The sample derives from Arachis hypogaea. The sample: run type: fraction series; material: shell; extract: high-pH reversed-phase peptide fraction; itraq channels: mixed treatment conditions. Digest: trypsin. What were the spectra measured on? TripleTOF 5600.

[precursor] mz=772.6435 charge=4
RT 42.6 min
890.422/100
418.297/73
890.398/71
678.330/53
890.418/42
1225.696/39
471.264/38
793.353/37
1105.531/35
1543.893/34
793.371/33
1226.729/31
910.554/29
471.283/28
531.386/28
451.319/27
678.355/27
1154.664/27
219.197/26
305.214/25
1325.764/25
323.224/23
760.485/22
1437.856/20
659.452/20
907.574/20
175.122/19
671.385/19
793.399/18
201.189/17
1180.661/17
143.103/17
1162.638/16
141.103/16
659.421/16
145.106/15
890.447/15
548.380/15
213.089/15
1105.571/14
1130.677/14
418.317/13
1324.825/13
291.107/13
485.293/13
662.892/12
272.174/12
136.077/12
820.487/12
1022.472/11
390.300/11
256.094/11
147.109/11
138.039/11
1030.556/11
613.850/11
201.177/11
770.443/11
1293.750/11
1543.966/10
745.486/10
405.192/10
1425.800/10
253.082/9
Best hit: [iTRAQ8plex]-LLNDDDDVIPDEDTSELNVSIPGAAR
ID confidence: uncertain
Precursor neutral mass: 3086.545 Da
Assigned peaks: 471.264 (y5), 671.385 (y7), 770.443 (y8), 418.297 (b1), 531.386 (b2), 1105.531 (b7), 390.300 (a1), 305.214 (whole tag)